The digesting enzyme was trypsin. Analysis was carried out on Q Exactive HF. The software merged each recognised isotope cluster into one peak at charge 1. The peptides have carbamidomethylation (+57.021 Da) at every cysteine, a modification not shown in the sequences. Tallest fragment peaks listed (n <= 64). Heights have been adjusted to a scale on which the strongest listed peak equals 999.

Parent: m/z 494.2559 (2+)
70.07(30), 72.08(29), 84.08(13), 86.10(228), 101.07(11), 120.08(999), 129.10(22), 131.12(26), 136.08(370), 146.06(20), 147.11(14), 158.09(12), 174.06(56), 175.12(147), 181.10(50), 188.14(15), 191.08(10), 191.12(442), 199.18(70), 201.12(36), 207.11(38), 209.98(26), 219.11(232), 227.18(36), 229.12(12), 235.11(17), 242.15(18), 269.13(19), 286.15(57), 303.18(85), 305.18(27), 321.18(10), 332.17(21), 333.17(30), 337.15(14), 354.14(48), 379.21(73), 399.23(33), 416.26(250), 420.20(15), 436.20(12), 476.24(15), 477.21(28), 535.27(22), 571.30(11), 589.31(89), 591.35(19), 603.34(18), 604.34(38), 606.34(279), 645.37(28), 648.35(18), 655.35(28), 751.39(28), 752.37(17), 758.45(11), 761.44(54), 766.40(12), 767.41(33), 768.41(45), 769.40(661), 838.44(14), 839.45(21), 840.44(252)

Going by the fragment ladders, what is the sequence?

The precursor has m/z 494.2559 and charge 2+, which gives a neutral mass of 986.497 Da.

y ladder from the C-terminus, baseline water + proton = 19.018:
y1 175.12: +156.10 = R
y2 303.18: +128.06 = Q
y3 416.26: +113.08 = L/I
y4 606.34: +190.08 = W(+3.99)
y5 769.40: +163.06 = Y
y6 840.44: +71.04 = A
Last y -> MH+ (whole peptide): 147.06 = F

The peptide assignment is FAYW(kyn)LQR, for which the calculated mass is 986.497 Da. Note that the steps do not separate L from I.

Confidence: probable, 90%
What each peak is: {"86.10": "Imm-L/I", "101.07": "Imm-Q", "120.08": "Imm-F", "136.08": "Imm-Y", "158.09": "y1-NH3", "175.12": "y1", "191.12": "a2", "207.11": "int(AY-CO)", "219.11": "b2", "235.11": "int(AY)", "242.15": "int(LQ)", "286.15": "y2-NH3", "303.18": "y2", "354.14": "int(YW(kyn))", "399.23": "y3-NH3", "416.26": "y3", "589.31": "y4-NH3", "606.34": "y4", "752.37": "y5-NH3", "769.40": "y5", "840.44": "y6"}